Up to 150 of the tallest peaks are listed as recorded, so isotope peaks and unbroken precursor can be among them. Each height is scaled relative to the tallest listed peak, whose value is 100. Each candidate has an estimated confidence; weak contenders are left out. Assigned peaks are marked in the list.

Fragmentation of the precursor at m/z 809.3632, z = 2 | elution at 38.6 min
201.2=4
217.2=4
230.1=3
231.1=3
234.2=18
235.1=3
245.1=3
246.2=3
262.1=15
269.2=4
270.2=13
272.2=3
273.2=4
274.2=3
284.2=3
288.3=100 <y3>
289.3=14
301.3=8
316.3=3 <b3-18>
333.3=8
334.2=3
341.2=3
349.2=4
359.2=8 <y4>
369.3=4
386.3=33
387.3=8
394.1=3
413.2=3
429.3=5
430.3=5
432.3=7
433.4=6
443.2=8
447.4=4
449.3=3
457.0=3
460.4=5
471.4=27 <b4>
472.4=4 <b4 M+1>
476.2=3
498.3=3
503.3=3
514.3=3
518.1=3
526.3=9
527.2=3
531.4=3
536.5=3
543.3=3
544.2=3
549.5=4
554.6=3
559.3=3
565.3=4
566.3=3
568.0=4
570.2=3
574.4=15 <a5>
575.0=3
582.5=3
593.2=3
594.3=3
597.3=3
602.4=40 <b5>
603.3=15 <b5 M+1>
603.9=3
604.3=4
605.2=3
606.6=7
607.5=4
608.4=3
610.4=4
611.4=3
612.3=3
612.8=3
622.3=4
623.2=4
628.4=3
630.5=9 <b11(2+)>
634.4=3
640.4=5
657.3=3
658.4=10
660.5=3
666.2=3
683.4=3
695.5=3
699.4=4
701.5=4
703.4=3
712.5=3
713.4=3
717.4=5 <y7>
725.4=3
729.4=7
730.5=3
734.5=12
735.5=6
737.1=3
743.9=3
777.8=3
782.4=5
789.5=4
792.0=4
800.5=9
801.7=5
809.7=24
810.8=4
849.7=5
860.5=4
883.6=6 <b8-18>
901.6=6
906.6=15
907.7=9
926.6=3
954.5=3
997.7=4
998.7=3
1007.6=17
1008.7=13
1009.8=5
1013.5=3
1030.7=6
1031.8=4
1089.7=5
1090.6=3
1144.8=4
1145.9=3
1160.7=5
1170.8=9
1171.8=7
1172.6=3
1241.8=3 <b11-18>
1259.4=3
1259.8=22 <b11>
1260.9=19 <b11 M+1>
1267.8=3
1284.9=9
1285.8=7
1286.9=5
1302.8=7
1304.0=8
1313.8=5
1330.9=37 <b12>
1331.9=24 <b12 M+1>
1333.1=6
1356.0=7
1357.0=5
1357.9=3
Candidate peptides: {"AVYHMPTTENDAPTA": "99%"}
Modified residues: none; Theoretical neutral mass: 1616.7141 Da; Precursor mass error: -1.4 ppm; Explained intensity: 33%; Precursor neutral mass: 1616.712 Da; Cleavage: one end was not made by the enzyme; Order not fixed by the main ion series: A1-H4, P6-T8, E9-D11, P13-A15

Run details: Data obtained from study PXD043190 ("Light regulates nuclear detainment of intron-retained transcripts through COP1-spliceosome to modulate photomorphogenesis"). Derived from Arabidopsis thaliana. Enzyme: trypsin. Recorded with HCD fragmentation (instrument: Orbitrap Fusion). Fragment m/z values are accurate only to about 0.5.